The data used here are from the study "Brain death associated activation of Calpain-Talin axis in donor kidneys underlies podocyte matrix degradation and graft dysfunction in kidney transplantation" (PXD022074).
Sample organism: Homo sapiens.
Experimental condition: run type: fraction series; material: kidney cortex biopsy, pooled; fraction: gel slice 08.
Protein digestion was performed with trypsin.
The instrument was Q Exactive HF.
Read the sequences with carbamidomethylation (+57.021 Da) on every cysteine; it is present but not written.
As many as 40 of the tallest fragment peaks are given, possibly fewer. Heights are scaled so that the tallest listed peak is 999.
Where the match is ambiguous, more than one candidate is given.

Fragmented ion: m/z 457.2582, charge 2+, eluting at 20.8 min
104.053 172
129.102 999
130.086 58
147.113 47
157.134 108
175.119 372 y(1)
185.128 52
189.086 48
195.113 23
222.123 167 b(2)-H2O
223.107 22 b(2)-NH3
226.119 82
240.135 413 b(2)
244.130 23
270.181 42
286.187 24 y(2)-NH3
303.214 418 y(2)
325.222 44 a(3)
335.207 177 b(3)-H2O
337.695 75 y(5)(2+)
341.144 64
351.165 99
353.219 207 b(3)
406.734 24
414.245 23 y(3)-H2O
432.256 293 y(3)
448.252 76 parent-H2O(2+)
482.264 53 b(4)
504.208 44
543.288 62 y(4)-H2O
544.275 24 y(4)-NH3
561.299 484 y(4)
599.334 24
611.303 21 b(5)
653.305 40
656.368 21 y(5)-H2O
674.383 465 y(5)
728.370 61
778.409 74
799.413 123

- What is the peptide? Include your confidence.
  {"[-17.0265]-QKLEEKR": 0.99}

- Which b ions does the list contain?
  b2, b3, b4 and b5.

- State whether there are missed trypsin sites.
  The number of missed sites is 2: after K2 and K6.